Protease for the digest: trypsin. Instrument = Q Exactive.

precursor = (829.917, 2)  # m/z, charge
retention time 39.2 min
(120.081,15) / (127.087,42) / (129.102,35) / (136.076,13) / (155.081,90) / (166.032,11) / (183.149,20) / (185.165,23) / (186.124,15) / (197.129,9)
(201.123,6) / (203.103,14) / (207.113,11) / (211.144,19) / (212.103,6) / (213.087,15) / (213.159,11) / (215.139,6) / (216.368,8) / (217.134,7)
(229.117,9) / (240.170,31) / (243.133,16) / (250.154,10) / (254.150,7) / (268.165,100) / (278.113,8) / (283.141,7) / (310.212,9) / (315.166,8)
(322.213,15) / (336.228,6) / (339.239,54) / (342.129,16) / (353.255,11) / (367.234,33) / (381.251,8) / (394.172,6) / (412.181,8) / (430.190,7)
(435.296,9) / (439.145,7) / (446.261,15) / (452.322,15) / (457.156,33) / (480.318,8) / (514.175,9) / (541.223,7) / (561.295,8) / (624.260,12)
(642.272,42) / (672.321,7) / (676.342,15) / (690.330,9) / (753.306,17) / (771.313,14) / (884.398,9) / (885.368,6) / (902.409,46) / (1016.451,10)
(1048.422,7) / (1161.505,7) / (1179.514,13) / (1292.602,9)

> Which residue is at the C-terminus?
That is leucine or isoleucine (L/I).

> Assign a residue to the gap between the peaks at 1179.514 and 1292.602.
Between the peaks lies a gap of 113.088, matching leucine or isoleucine (L/I), for which the residue mass is 113.084.

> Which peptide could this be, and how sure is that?
- GPLVIYNPDEDGKEL, 99%

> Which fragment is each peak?
mz,ion
446.261,y4
690.330,y6
902.409,y8
1016.451,y9
1179.514,y10
1292.602,y11
155.081,b2
268.165,b3
367.234,b4
480.318,b5
243.133,y2-H2O
672.321,y6-H2O
884.398,y8-H2O
1161.505,y10-H2O
250.154,b3-H2O
127.087,a2
240.170,a3
339.239,a4
452.322,a5
183.149,int(PL-CO)
185.165,int(LV-CO)
186.124,int(GK)
211.144,int(PL)
212.103,int(NP)
213.087,int(PD)
213.159,int(LV)
278.113,int(YN)
310.212,int(PLV)
315.166,int(GKE)
342.129,int(PDE)
430.190,int(EDGK)
457.156,int(PDED)
514.175,int(PDEDG)
642.272,int(PDEDGK)
136.076,imm(Y)

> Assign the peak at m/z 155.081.
Ion: b2. m/z: 155.081. Corresponds to the first 2 residues (GP), charge 1+.

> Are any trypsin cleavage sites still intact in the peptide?
1 found, after K13.